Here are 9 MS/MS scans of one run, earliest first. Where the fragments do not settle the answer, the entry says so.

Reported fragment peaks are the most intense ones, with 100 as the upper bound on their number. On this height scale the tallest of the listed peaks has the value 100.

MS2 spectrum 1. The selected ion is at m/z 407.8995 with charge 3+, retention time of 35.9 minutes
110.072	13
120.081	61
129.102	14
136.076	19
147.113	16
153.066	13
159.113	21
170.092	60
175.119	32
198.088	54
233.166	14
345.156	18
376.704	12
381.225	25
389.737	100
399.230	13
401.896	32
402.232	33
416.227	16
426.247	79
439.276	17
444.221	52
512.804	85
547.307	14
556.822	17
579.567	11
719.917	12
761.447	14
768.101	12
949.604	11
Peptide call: QS[Dehydrated]FVPVRPGPR
Assignment confidence: 90%
Formula: C56H88N18O13; Matched intensity: 78%; Bond coverage: 6 of 10; Order not fixed by the main ion series: P5-R7, P8-P10
Peaks accounted for: [(120.081, "immonium F"), (170.092, "a2"), (175.119, "y1"), (198.088, "b2"), (345.156, "b3"), (381.225, "y7-NH3++"), (389.737, "y7++"), (401.896, "precursor-H2O+++"), (402.232, "precursor-NH3+++"), (416.227, "a4"), (426.247, "y4"), (439.276, "y8++"), (444.221, "b4"), (512.804, "y9++"), (547.307, "y10++"), (761.447, "y7-NH3")]

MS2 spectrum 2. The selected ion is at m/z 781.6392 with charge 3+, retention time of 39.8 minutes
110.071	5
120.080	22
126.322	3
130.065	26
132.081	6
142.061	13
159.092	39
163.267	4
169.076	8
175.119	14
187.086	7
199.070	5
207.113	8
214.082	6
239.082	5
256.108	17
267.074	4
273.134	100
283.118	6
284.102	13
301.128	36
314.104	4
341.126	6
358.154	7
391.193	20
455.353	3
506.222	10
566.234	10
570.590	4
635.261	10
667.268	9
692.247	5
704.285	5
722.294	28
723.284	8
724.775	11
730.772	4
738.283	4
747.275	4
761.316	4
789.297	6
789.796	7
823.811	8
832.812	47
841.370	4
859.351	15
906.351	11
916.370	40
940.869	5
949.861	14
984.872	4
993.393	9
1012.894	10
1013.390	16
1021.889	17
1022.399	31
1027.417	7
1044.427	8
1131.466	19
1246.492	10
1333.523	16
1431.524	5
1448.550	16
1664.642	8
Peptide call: NWGSSFSQ[Deamidated]DSDSQGHSEDSER
Assignment confidence: 99%
Formula: C93H131N29O43; Matched intensity: 81%; Bond coverage: 18 of 20; Order not fixed by the main ion series: N1-W2, S19-E20
Peaks accounted for: [(110.071, "immonium H"), (120.080, "immonium F"), (159.092, "immonium W"), (175.119, "y1"), (273.134, "a2"), (283.118, "b2-H2O"), (284.102, "b2-NH3"), (301.128, "b2"), (341.126, "b3-NH3"), (358.154, "b3"), (391.193, "y3"), (506.222, "y4"), (566.234, "y10++"), (635.261, "y5"), (667.268, "y12++"), (704.285, "y6-H2O"), (722.294, "y6"), (724.775, "y13++"), (789.297, "y14++"), (789.796, "y14++ isotope"), (823.811, "y15-H2O++"), (832.812, "y15++"), (859.351, "y7"), (906.351, "y16++"), (916.370, "y8"), (940.869, "y17-H2O++"), (949.861, "y17++"), (984.872, "y18-NH3++"), (993.393, "y18++"), (1012.894, "y19-H2O++"), (1013.390, "y19-NH3++"), (1021.889, "y19++"), (1022.399, "y19++ isotope"), (1027.417, "y9-NH3"), (1044.427, "y9"), (1131.466, "y10"), (1246.492, "y11"), (1333.523, "y12"), (1431.524, "y13-NH3"), (1448.550, "y13"), (1664.642, "y15")]

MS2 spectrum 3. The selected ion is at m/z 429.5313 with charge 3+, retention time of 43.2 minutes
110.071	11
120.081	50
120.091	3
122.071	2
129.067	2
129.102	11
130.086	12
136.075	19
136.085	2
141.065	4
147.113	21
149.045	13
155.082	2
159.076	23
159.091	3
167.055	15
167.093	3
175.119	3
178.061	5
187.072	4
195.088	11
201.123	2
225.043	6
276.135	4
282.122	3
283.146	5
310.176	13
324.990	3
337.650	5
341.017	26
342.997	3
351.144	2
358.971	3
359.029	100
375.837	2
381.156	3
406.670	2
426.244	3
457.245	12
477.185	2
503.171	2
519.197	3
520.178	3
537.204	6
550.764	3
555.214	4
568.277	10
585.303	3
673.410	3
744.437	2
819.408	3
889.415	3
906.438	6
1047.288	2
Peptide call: DAGHSSFQFYK
Assignment confidence: 99%
Formula: C59H79N15O18; Matched intensity: 51%; Bond coverage: 8 of 10; Order not fixed by the main ion series: D1-A2, G3-H4
Peaks accounted for: [(110.071, "immonium H"), (120.081, "immonium F"), (129.067, "int. AG"), (129.102, "y1-H2O"), (130.086, "y1-NH3"), (136.075, "immonium Y"), (147.113, "y1"), (159.076, "a2"), (167.093, "int. GH-CO"), (187.072, "b2"), (195.088, "int. GH"), (276.135, "int. FQ"), (282.122, "int. GHS"), (310.176, "y2"), (381.156, "b4"), (406.670, "b8-H2O++"), (457.245, "y3"), (537.204, "b6-H2O"), (550.764, "y9++"), (555.214, "b6"), (568.277, "y4-NH3"), (585.303, "y4"), (819.408, "y6"), (889.415, "y7-NH3"), (906.438, "y7")]

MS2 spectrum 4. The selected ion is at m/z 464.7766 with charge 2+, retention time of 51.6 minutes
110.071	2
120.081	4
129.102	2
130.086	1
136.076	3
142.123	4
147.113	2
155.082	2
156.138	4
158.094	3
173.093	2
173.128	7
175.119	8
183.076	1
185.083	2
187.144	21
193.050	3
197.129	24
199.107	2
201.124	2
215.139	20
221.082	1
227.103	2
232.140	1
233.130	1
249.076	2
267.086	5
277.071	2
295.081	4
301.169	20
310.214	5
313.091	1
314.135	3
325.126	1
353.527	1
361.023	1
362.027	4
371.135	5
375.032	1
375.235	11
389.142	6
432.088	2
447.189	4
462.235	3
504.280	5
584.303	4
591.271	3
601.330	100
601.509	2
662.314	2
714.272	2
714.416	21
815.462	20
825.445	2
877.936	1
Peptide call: ITIPESLR
Assignment confidence: 99%
Formula: C41H73N11O13; Matched intensity: 75%; Bond coverage: 6 of 7; Order not fixed by the main ion series: S6-L7
Peaks accounted for: [(158.094, "y1-NH3"), (173.128, "int. SL-CO"), (175.119, "y1"), (187.144, "a2"), (197.129, "b2-H2O"), (199.107, "int. PE-CO"), (201.124, "int. SL"), (215.139, "b2"), (227.103, "int. PE"), (301.169, "y5++"), (310.214, "b3-H2O"), (314.135, "int. PES"), (375.235, "y3"), (504.280, "y4"), (584.303, "y5-NH3"), (601.330, "y5"), (714.416, "y6"), (815.462, "y7")]

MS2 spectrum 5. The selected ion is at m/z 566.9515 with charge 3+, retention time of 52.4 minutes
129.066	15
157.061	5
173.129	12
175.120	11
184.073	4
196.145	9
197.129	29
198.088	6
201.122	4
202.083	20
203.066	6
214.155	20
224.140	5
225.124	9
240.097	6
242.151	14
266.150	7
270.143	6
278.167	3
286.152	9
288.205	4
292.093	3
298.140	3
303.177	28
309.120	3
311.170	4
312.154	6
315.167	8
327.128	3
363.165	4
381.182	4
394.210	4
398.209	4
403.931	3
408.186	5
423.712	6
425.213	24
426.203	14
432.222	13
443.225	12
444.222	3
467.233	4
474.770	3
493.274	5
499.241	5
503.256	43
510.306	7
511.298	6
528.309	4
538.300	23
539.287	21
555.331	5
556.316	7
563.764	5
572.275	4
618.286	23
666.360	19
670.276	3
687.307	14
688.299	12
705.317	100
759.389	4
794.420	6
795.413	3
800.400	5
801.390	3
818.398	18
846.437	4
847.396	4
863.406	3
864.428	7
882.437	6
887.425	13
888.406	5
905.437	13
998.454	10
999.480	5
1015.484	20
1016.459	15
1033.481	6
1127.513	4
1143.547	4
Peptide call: no peptide assigned

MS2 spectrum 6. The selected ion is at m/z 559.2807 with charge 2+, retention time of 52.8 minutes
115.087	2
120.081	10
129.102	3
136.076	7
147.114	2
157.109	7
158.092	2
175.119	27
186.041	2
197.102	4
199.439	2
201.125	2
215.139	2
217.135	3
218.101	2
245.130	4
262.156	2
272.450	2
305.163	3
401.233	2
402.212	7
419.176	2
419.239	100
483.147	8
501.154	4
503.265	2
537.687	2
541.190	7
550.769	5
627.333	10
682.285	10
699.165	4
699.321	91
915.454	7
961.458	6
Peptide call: RGPSWDPFR
Assignment confidence: 70%
Peaks accounted for: [(120.081, "immonium F"), (157.109, "y1-H2O"), (158.092, "y1-NH3"), (175.119, "y1"), (197.102, "b2-NH3"), (217.135, "int. PF-CO"), (245.130, "int. PF"), (305.163, "y2-NH3"), (401.233, "y3-H2O"), (402.212, "y3-NH3"), (419.239, "y3"), (550.769, "precursor-NH3++"), (682.285, "b6-NH3"), (699.321, "b6"), (961.458, "y8")]

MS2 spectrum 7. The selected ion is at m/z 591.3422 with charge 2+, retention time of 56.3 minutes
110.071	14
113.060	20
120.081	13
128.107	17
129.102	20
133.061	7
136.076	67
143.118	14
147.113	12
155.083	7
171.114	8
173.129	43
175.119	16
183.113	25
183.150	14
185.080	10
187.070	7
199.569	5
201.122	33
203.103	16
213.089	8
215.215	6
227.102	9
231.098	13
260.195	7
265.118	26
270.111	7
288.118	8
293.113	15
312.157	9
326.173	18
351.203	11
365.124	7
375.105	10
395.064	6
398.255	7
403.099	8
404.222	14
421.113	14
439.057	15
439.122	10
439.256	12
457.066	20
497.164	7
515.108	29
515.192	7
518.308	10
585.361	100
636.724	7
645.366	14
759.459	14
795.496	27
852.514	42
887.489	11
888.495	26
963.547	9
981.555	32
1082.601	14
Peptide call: VTEGPIPEVLK
Assignment confidence: 99%
Formula: C54H92N12O17; Matched intensity: 41%; Bond coverage: 7 of 10; Order not fixed by the main ion series: P5-I6, P7-V9
Peaks accounted for: [(129.102, "y1-H2O"), (147.113, "y1"), (173.129, "a2"), (183.113, "b2-H2O"), (201.122, "b2"), (260.195, "y2"), (288.118, "int. TEG"), (312.157, "b3-H2O"), (398.255, "y7++"), (439.256, "int. IPEV"), (585.361, "y5"), (795.496, "y7"), (852.514, "y8"), (963.547, "y9-H2O"), (981.555, "y9"), (1082.601, "y10")]

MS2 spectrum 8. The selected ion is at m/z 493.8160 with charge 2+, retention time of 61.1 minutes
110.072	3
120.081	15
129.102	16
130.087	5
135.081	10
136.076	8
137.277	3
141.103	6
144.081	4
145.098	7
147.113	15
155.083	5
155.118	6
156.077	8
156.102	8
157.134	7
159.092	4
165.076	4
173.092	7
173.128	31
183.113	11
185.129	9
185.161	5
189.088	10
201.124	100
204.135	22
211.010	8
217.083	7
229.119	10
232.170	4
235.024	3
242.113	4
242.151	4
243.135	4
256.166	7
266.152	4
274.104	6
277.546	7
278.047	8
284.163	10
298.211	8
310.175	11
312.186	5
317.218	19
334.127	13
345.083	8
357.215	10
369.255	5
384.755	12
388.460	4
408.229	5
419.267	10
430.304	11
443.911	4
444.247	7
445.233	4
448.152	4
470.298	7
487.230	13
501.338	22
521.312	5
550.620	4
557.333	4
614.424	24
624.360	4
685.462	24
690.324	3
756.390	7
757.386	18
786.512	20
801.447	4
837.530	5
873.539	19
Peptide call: LSTALALIGK
Assignment confidence: 99%
Formula: C45H83N11O13; Matched intensity: 59%; Bond coverage: 9 of 9; Order not fixed by the main ion series: none
Peaks accounted for: [(129.102, "y1-H2O"), (130.087, "y1-NH3"), (145.098, "int. TA-CO"), (147.113, "y1"), (155.083, "int. TA-H2O"), (157.134, "int. AL-CO"), (173.092, "int. TA"), (173.128, "a2"), (183.113, "b2-H2O"), (185.129, "int. AL"), (189.088, "int. ST"), (201.124, "b2"), (204.135, "y2"), (256.166, "int. ALA"), (284.163, "b3-H2O"), (298.211, "int. LAL"), (317.218, "y3"), (357.215, "int. TALA"), (384.755, "y8-H2O++"), (430.304, "y4"), (501.338, "y5"), (557.333, "b6"), (614.424, "y6"), (685.462, "y7"), (786.512, "y8"), (873.539, "y9")]

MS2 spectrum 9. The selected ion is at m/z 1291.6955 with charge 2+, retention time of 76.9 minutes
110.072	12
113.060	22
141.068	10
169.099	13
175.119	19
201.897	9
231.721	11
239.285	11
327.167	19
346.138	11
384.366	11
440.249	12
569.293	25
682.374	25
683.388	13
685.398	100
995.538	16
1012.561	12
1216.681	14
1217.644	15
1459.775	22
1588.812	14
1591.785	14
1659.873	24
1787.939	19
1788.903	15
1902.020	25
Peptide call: PGTALELLEAQAATGFIVDPVSNLR
Assignment confidence: 90%
Formula: C115H188N30O37; Matched intensity: 55%; Bond coverage: 11 of 24; Order not fixed by the main ion series: P1-A4, E9-A10, A12-T14, G15-F16, I17-D19, P20-L24
Peaks accounted for: [(175.119, "y1"), (327.167, "b4"), (440.249, "b5"), (569.293, "b6"), (682.374, "b7"), (685.398, "y6"), (995.538, "b10"), (1012.561, "y9"), (1216.681, "y11"), (1459.775, "y14"), (1787.939, "y17")]

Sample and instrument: The sample originates from Homo sapiens. Conditions of this sample: material: laser-microdissected kidney biopsy tissue (FFPE); clinical group: idiopathic nephrotic syndrome. Digested with trypsin. Fragment spectra were generated by HCD and measured on Orbitrap Exploris 480.